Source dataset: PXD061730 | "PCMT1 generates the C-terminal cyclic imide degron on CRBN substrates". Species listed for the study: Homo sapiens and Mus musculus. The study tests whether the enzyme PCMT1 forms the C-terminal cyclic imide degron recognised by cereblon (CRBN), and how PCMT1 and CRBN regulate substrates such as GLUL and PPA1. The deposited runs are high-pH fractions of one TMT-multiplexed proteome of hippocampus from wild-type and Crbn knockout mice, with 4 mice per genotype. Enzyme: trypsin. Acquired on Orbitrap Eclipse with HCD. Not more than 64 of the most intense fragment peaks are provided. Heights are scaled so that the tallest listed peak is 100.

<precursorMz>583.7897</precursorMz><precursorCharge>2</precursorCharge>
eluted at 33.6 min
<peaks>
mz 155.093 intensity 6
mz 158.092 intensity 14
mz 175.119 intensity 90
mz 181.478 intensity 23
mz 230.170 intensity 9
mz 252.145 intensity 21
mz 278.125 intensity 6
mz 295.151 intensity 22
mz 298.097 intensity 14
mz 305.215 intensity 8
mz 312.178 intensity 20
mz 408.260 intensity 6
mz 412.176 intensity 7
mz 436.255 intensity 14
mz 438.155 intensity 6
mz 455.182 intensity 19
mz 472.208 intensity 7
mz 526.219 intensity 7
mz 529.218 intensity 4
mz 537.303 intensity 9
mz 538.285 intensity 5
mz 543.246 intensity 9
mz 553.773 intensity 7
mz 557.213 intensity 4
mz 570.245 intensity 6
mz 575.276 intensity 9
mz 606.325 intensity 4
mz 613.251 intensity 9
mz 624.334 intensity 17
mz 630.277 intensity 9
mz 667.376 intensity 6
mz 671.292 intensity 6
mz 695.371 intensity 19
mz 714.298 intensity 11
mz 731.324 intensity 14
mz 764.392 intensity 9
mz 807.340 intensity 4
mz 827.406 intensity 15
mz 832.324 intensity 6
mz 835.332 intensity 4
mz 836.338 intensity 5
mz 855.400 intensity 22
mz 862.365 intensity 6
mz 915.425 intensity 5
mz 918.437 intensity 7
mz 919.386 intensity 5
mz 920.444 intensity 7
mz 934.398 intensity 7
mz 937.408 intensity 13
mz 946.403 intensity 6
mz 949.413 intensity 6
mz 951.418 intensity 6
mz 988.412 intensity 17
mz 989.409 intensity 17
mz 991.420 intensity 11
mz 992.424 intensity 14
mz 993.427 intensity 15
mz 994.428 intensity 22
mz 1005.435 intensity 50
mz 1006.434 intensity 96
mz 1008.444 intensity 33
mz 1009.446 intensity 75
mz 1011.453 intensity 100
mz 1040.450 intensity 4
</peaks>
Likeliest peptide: [TMTpro]-MTSAC[Carbamidomethyl]HR
Match confidence: near certain, 99%
Modified residues: a TMTpro tag on the N-terminus and carbamidomethylation on C5; Molecular formula: C40[13C]7H80N14[15N]2O14S2; Error: -0.7 ppm; Share of listed intensity explained: 35%; Source protein: Mitochondrial import inner membrane translocase subunit Tim10 (TIMM10, P62072); Position in protein: 25-31; Neutral mass: 1165.565 Da; Order not fixed by the main ion series: none
Assigned peaks:
<peaks>
mz 155.093 intensity 6 ?
mz 158.092 intensity 14 y1-NH3
mz 175.119 intensity 90 y1
mz 181.478 intensity 23 ?
mz 230.170 intensity 9 ?
mz 252.145 intensity 21 ?
mz 278.125 intensity 6 ?
mz 295.151 intensity 22 y2-NH3
mz 298.097 intensity 14 ?
mz 305.215 intensity 8 cleaved tag
mz 312.178 intensity 20 y2
mz 408.260 intensity 6 a1
mz 412.176 intensity 7 ?
mz 436.255 intensity 14 b1
mz 438.155 intensity 6 ?
mz 455.182 intensity 19 y3-NH3
mz 472.208 intensity 7 y3
mz 526.219 intensity 7 y4-NH3
mz 529.218 intensity 4 ?
mz 537.303 intensity 9 b2
mz 538.285 intensity 5 ?
mz 543.246 intensity 9 y4
mz 553.773 intensity 7 ?
mz 557.213 intensity 4 ?
mz 570.245 intensity 6 ?
mz 575.276 intensity 9 parent-NH3++
mz 606.325 intensity 4 b3-H2O
mz 613.251 intensity 9 y5-NH3
mz 624.334 intensity 17 b3
mz 630.277 intensity 9 y5
mz 667.376 intensity 6 a4
mz 671.292 intensity 6 ?
mz 695.371 intensity 19 b4
mz 714.298 intensity 11 y6-NH3
mz 731.324 intensity 14 y6
mz 764.392 intensity 9 ?
mz 807.340 intensity 4 ?
mz 827.406 intensity 15 a5
mz 832.324 intensity 6 ?
mz 835.332 intensity 4 ?
mz 836.338 intensity 5 ?
mz 855.400 intensity 22 b5
mz 862.365 intensity 6 ?
mz 915.425 intensity 5 ?
mz 918.437 intensity 7 ?
mz 919.386 intensity 5 ?
mz 920.444 intensity 7 ?
mz 934.398 intensity 7 ?
mz 937.408 intensity 13 ?
mz 946.403 intensity 6 ?
mz 949.413 intensity 6 ?
mz 951.418 intensity 6 ?
mz 988.412 intensity 17 ?
mz 989.409 intensity 17 ?
mz 991.420 intensity 11 ?
mz 992.424 intensity 14 ?
mz 993.427 intensity 15 ?
mz 994.428 intensity 22 ?
mz 1005.435 intensity 50 ?
mz 1006.434 intensity 96 ?
mz 1008.444 intensity 33 ?
mz 1009.446 intensity 75 ?
mz 1011.453 intensity 100 ?
mz 1040.450 intensity 4 ?
</peaks>